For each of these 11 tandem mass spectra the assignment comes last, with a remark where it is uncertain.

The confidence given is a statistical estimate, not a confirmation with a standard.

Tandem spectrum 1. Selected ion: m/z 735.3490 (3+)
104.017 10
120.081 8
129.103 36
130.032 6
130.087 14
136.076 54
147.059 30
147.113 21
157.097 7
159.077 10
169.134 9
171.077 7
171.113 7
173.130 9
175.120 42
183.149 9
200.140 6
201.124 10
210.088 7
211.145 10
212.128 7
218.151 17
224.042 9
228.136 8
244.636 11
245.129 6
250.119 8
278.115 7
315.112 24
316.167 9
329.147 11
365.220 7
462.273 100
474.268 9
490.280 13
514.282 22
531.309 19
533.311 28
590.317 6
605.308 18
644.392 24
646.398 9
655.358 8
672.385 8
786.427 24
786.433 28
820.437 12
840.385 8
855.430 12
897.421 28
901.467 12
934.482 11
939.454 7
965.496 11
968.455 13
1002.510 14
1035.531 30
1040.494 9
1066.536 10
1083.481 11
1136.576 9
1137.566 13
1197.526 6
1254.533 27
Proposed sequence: VKRC[+71.0371]LN[+0.9840]YGNDAYEMALDR picked at isotope +1 (good, 90%)
Protein's organism: Bacillus subtilis
Measured neutral mass: 2203.025 Da (M+1 peak)
Interpreted peaks: [(136.076, "Imm-Y"), (175.120, "y1"), (211.145, "b2-NH3"), (474.268, "y4"), (605.308, "y5"), (786.427, "b6"), (897.421, "y7"), (968.455, "y8"), (1083.481, "y9"), (1197.526, "y10"), (1254.533, "y11")]

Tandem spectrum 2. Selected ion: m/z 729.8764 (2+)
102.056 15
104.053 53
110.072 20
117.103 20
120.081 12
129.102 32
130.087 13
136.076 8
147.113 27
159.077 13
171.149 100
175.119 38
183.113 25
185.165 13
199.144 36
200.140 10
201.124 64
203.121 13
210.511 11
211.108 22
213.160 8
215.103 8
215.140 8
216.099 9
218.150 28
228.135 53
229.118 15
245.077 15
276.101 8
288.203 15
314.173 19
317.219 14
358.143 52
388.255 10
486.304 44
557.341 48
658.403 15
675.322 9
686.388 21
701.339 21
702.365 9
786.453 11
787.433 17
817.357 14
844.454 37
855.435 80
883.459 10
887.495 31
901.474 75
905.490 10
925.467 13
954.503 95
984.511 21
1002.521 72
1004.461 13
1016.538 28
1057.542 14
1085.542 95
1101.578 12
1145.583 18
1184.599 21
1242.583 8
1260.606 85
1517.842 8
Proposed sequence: VVDEETQNE(+14.02)LLR (fair, 80%)
Measured neutral mass: 1457.738 Da
Interpreted peaks: [(102.056, "Imm-E"), (171.149, "a2"), (175.119, "y1"), (199.144, "b2"), (288.203, "y2"), (314.173, "b3"), (786.453, "y6"), (887.495, "y7"), (1016.538, "y8"), (1145.583, "y9"), (1260.606, "y10")]

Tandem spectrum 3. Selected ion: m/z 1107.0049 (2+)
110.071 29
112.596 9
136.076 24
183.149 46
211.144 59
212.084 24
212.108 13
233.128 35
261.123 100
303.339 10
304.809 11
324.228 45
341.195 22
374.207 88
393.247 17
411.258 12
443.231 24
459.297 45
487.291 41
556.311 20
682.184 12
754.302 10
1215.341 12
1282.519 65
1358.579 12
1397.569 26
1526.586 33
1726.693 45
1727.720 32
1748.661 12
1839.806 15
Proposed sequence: YPIISIEDGLDEN(-17.03)DWEGHK (speculative, 30%)
Measured neutral mass: 2211.995 Da
Interpreted peaks: [(110.071, "Imm-H"), (136.076, "Imm-Y"), (183.149, "int(PI-CO)"), (211.144, "int(PI)"), (233.128, "a2"), (261.123, "b2"), (324.228, "int(PII)"), (341.195, "y3"), (374.207, "b3"), (411.258, "int(PIIS)"), (459.297, "a4"), (487.291, "b4"), (556.311, "b5-H2O"), (754.302, "y6-NH3"), (1282.519, "y11"), (1397.569, "y12"), (1526.586, "y13"), (1726.693, "y15"), (1839.806, "y16")]

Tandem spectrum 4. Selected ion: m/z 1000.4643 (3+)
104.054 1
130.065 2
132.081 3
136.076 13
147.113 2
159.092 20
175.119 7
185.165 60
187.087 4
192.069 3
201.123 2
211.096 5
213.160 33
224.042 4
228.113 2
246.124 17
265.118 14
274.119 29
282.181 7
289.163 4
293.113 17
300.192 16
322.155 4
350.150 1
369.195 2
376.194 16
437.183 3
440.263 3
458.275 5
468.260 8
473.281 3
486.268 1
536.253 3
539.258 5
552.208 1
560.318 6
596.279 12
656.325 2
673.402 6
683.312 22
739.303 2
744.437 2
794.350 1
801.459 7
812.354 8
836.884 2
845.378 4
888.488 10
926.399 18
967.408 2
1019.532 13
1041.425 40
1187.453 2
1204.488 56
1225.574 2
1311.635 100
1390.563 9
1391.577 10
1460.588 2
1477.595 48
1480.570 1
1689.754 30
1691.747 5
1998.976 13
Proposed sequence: LSTMVM(+15.99)EGSMVKVISWYDNESGYSNR (tentative, 45%); LSTM(+15.99)VMEGSMVKVISWYDNESGYSNR (speculative, 30%); LSTMVMEGSM(+15.99)VKVISWYDNESGYSNR (speculative, 15%)
Localization is not certain.
Protein's organism: Bacillus subtilis
Measured neutral mass: 2998.371 Da
Interpreted peaks (first sequence): [(104.054, "Imm-M"), (136.076, "Imm-Y"), (159.092, "Imm-W"), (175.119, "y1"), (185.165, "int(VI-CO)"), (201.123, "b2"), (213.160, "int(VI)"), (246.124, "int(SW-CO)"), (274.119, "int(SW)"), (282.181, "int(VIS-H2O)"), (289.163, "y2"), (300.192, "int(VIS)"), (322.155, "int(WY-CO)"), (350.150, "int(WY)"), (376.194, "y3"), (437.183, "int(SWY)"), (486.268, "int(VISW)"), (539.258, "y4"), (552.208, "int(SWYD)"), (596.279, "y5"), (683.312, "y6"), (739.303, "y12 2+"), (794.350, "y7-H2O"), (812.354, "y7"), (845.378, "y14 2+"), (926.399, "y8"), (1041.425, "y9"), (1187.453, "y10-NH3"), (1204.488, "y10"), (1390.563, "y11"), (1391.577, "y11 isotope"), (1477.595, "y12"), (1689.754, "y14")]

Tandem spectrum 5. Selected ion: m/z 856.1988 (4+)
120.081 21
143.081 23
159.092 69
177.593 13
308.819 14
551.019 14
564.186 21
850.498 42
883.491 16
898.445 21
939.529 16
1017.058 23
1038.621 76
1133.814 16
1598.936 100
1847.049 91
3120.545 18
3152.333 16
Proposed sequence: GASC[+71.0371]TITNIGSAGGQWFTPVINHPE[+14.0157]VAILGIGR (speculative, 30%)
Measured neutral mass: 3420.766 Da
Interpreted peaks: [(120.081, "Imm-F"), (159.092, "Imm-W"), (850.498, "y16 2+"), (1017.058, "y18 2+"), (1038.621, "y10"), (1598.936, "y15"), (1847.049, "y17")]

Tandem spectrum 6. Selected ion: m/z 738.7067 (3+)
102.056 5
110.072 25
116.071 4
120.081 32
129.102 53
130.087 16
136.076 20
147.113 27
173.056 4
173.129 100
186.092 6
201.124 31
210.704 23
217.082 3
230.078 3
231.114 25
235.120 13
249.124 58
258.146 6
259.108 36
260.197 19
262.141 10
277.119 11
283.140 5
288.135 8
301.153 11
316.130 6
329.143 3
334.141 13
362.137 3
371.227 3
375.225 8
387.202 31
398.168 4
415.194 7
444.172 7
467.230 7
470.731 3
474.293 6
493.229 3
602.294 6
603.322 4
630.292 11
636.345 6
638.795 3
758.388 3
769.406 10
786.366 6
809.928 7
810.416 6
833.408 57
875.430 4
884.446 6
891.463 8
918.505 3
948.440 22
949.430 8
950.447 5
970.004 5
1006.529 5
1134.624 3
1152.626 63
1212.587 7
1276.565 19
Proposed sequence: EFGVYSELHPHTLTAE(+14.02)EIK (speculative, 30%); EFGVYSELHPHTLTAEE(+14.02)IK (speculative, 5%)
Localization is not certain.
Measured neutral mass: 2213.098 Da
Interpreted peaks (first sequence): [(102.056, "a1"), (110.072, "Imm-H"), (120.081, "Imm-F"), (129.102, "y1-H2O"), (130.087, "y1-NH3"), (136.076, "Imm-Y"), (147.113, "y1"), (249.124, "a2"), (259.108, "b2-H2O"), (260.197, "y2"), (277.119, "b2"), (316.130, "b3-H2O"), (334.141, "b3"), (371.227, "y3-H2O"), (415.194, "b4-H2O"), (467.230, "int(FGVY)"), (493.229, "int(YSEL)"), (636.345, "y11-H2O 2+"), (809.928, "y14 2+"), (891.463, "y15 2+"), (918.505, "y8"), (1134.624, "y10-H2O"), (1152.626, "y10")]

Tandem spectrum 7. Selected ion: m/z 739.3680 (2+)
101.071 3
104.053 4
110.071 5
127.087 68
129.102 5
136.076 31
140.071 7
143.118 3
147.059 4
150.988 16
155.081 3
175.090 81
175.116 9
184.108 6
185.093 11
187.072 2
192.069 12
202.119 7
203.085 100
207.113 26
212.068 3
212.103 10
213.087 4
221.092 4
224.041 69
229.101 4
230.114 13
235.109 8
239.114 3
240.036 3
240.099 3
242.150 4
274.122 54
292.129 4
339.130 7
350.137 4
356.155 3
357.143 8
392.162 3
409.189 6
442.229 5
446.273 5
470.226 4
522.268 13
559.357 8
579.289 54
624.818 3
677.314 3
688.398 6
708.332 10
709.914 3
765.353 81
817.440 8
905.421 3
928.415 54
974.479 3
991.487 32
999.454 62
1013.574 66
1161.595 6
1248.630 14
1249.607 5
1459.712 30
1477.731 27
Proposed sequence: QTSGIC[+71.0371]EELRE[+14.0157]K (speculative, 25%); QTSGIC[+71.0371]EELR[+14.0157]EK (speculative, 15%)
Localization is not certain.
Measured neutral mass: 1476.721 Da
Interpreted peaks (first sequence): [(101.071, "a1"), (129.102, "y1-H2O"), (202.119, "a2"), (212.103, "b2-H2O"), (213.087, "b2-NH3"), (230.114, "b2"), (356.155, "b4-H2O"), (357.143, "b4-NH3"), (446.273, "y3"), (470.226, "b5-NH3"), (559.357, "y4"), (624.818, "y10 2+"), (688.398, "y5"), (817.440, "y6"), (991.487, "y7"), (1161.595, "y9"), (1248.630, "y10"), (1477.731, "p")]

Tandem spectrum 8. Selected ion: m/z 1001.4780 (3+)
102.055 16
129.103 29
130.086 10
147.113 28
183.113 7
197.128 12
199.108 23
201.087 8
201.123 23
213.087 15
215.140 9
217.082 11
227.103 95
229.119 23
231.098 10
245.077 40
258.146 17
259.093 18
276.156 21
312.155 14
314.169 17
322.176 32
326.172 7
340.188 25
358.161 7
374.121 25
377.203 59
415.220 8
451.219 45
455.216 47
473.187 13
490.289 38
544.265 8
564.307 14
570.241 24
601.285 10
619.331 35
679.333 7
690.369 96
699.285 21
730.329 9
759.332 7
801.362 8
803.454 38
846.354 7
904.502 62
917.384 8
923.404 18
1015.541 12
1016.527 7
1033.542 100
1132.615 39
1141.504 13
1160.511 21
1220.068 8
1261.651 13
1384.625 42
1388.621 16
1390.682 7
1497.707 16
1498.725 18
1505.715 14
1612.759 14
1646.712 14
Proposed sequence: ELPE(-18.01)LDDEFAKDIDEEVETLAELTEK (speculative, 35%); ELPELDDE(-18.01)FAKDIDEEVETLAELTEK (speculative, 15%); ELPELDDEFAKD(-18.01)IDEEVETLAELTEK (speculative, 10%); ELPELDD(-18.01)EFAKDIDEEVETLAELTEK (speculative, 5%)
Localization is not certain.
Measured neutral mass: 3001.412 Da
Interpreted peaks (first sequence): [(102.055, "a1"), (129.103, "y1-H2O"), (130.086, "y1-NH3"), (147.113, "y1"), (201.087, "int(AE)"), (201.123, "int(LD-CO)"), (213.087, "int(ET-H2O)"), (215.140, "a2"), (217.082, "int(DE-CO)"), (229.119, "int(LD)"), (231.098, "int(ET)"), (245.077, "int(DE)"), (258.146, "y2-H2O"), (259.093, "int(EE)"), (276.156, "y2"), (314.169, "int(LAE)"), (322.176, "b3-H2O"), (340.188, "b3"), (358.161, "int(IDE)"), (374.121, "int(DEE)"), (377.203, "y3"), (415.220, "int(ETLA)"), (451.219, "b4"), (473.187, "int(LDDE)"), (490.289, "y4"), (564.307, "b5"), (619.331, "y5"), (679.333, "b6"), (690.369, "y6"), (803.454, "y7"), (904.502, "y8"), (923.404, "b8"), (1015.541, "y9-H2O"), (1016.527, "y9-NH3"), (1033.542, "y9"), (1132.615, "y10"), (1141.504, "b10"), (1220.068, "y21 2+"), (1261.651, "y11"), (1384.625, "b12"), (1390.682, "y12"), (1497.707, "b13"), (1505.715, "y13"), (1612.759, "b14")]

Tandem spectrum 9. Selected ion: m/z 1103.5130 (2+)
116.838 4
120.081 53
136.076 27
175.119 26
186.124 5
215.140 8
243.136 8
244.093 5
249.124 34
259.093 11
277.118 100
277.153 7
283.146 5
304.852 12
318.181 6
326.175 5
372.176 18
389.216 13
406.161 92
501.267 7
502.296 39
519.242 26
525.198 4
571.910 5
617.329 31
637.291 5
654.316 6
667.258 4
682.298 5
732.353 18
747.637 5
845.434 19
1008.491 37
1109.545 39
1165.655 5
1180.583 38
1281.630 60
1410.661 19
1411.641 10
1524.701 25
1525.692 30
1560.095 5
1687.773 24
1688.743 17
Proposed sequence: FEELYNETATYIDDLAE(+14.02)R (good, 90%)
Formula: C98H144N22O36
Protein's organism: Bacillus subtilis
Measured neutral mass: 2205.011 Da
Interpreted peaks: [(120.081, "Imm-F"), (136.076, "Imm-Y"), (175.119, "y1"), (244.093, "int(NE)"), (249.124, "a2"), (259.093, "int(EE)"), (277.118, "b2"), (277.153, "int(LY)"), (318.181, "y2"), (372.176, "int(EEL)"), (389.216, "y3"), (406.161, "b3"), (502.296, "y4"), (519.242, "b4"), (617.329, "y5"), (654.316, "a5"), (682.298, "b5"), (732.353, "y6"), (845.434, "y7"), (1008.491, "y8"), (1109.545, "y9"), (1180.583, "y10"), (1281.630, "y11"), (1410.661, "y12"), (1524.701, "y13"), (1525.692, "y13 isotope"), (1687.773, "y14")]

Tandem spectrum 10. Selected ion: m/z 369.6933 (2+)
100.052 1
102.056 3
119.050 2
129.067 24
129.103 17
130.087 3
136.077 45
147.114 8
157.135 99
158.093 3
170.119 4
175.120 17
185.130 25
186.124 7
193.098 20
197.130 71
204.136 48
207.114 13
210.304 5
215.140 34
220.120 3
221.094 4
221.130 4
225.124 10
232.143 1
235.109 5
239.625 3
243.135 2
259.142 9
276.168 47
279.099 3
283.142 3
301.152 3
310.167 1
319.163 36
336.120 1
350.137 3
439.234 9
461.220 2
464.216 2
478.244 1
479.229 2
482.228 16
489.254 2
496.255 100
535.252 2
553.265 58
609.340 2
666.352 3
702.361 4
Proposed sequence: ALAYDGK picked at isotope +1 (good, 90%)
Formula: C33H52N8O11
Protein's organism: Bacillus subtilis
Measured neutral mass: 737.372 Da (M+1 peak)
Interpreted peaks: [(129.103, "y1-H2O"), (130.087, "y1-NH3"), (136.077, "Imm-Y"), (147.114, "y1"), (157.135, "a2"), (185.130, "b2"), (186.124, "y2-H2O"), (204.136, "y2"), (207.114, "int(AY-CO)"), (235.109, "int(AY)"), (279.099, "int(YD)"), (301.152, "y3-H2O"), (319.163, "y3"), (336.120, "int(YDG)"), (350.137, "int(AYD)"), (464.216, "y4-H2O"), (482.228, "y4"), (535.252, "y5-H2O"), (553.265, "y5"), (666.352, "y6")]

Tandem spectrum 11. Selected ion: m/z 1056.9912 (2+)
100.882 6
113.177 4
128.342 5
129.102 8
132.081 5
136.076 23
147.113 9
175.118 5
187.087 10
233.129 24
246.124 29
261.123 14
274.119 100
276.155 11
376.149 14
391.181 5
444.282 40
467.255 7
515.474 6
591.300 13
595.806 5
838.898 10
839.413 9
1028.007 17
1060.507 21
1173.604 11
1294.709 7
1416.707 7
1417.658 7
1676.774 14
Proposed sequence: no reliable match
Measured neutral mass: 2111.968 Da

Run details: Taxon: Bacillus subtilis subsp. subtilis str. 168. Proteins were digested with trypsin. The data come from Q Exactive.